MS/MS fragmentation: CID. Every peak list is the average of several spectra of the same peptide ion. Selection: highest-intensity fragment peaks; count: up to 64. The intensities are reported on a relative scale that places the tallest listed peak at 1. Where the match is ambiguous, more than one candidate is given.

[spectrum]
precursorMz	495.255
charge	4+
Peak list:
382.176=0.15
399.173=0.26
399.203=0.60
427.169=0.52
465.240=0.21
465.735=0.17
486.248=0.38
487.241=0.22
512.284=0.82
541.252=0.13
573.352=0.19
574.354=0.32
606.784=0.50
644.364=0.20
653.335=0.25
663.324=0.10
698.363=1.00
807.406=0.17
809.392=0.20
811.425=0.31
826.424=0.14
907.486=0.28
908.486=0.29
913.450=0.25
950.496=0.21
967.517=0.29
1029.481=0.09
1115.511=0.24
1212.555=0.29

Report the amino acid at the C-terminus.
Arginine [R].

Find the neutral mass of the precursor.
1976.991 Da, which is the difference m/z − 1.00728 multiplied by 4.

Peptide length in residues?
Number of residues: 17.

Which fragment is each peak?
399.203 -> y3 | 512.284 -> y4 | 698.363 -> y5 | 826.424 -> y6 | 913.450 -> y7 | 1115.511 -> y9 | 1212.555 -> y10 | 606.784 -> y10++ | 663.324 -> y11++ | 653.335 -> b6 | 950.496 -> b9 | 382.176 -> y3-NH3 | 809.392 -> y6-NH3 | 427.169 -> int. SMAH

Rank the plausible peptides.
IISMAHIPSDSQWLHSR (confidence 0.99)

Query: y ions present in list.
y3, y4, y5, y6, y7, y9, y10 and y11.

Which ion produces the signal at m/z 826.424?
You are looking at y6 at m/z 826.424, which corresponds to the last 6 residues (QWLHSR), charge 1+.

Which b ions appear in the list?
b6 and b9.